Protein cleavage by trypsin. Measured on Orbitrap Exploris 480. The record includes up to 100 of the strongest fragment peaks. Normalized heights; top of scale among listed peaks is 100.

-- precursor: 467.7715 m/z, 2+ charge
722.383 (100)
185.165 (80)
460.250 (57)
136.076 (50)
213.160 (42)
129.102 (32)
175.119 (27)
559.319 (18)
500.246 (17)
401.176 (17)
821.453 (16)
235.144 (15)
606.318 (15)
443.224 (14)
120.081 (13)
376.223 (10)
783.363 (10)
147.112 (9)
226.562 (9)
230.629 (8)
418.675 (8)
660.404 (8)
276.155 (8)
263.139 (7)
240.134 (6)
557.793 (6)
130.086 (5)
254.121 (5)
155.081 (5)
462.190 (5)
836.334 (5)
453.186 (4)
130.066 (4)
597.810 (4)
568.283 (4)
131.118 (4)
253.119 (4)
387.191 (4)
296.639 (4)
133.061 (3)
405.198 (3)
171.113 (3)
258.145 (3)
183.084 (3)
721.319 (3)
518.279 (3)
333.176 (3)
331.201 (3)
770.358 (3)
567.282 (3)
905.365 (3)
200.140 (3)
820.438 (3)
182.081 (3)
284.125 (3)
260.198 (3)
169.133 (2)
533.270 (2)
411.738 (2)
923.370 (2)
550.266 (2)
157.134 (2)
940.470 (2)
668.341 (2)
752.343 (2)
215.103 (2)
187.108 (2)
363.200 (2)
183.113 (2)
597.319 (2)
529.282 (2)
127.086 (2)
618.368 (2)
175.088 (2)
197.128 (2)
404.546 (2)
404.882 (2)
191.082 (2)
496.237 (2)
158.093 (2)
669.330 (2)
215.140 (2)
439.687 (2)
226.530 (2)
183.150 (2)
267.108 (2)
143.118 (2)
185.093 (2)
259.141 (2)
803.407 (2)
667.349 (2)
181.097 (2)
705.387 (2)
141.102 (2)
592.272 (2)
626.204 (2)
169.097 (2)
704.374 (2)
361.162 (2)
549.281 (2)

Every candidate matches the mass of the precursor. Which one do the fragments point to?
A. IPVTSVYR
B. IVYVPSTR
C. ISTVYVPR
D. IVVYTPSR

Chosen: B (IVYVPSTR). b and y ions with a match: 2 for A, 9 for B, 2 for C and 6 for D.

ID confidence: 99%
Matched peaks:
mz,ion
136.08,immonium Y
158.09,y(1)-NH3
169.13,internal-VP-CO
175.12,y(1)
185.09,internal-PS
185.17,a(2)
197.13,internal-VP
213.16,b(2)
230.63,y(4) 2+
235.14,internal-VY-CO
259.14,y(2)-NH3
263.14,internal-VY
363.20,y(3)
376.22,b(3)
443.22,y(4)-NH3
460.25,y(4)
559.32,y(5)
704.37,y(6)-H2O
722.38,y(6)
821.45,y(7)